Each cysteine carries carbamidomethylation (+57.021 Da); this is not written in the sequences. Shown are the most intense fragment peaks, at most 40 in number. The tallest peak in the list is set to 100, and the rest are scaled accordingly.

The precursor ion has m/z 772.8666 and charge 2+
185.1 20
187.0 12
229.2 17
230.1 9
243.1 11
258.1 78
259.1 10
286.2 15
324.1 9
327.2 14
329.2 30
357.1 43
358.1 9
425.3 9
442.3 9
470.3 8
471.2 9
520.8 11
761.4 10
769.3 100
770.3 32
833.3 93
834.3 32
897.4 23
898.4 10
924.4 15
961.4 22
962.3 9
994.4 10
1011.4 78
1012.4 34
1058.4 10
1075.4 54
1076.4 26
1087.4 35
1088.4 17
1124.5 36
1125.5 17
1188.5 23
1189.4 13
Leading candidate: AGEVINQPMM(+15.99)MAAR(+10.01) (very low, 35%); AGEVINQPMMM(+15.99)AAR(+10.01) (very low, 35%); AGEVINQPM(+15.99)MMAAR(+10.01) (very low, 30%)
Taxon: Homo sapiens
Peak annotations, taking the likeliest candidate: 185.1: y1, 327.2: y3, 833.3: y7, 961.4: y8, 1075.4: y9, 1188.5: y10, 258.1: b3, 357.1: b4, 470.3: b5, 1087.4: b10, 1058.4: y9-NH3, 329.2: a4, 442.3: a5, 358.1: b4 M+1, 834.3: y7 M+1, 962.3: y8 M+1, 1076.4: y9 M+1, 1088.4: b10 M+1, 1189.4: y10 M+1

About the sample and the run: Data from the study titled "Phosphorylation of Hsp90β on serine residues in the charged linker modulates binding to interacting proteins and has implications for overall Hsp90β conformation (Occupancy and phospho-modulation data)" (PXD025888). Organism of origin: Homo sapiens. Spectra from Orbitrap Fusion. Fragments were measured at unit resolution, so match them within 0.5 m/z.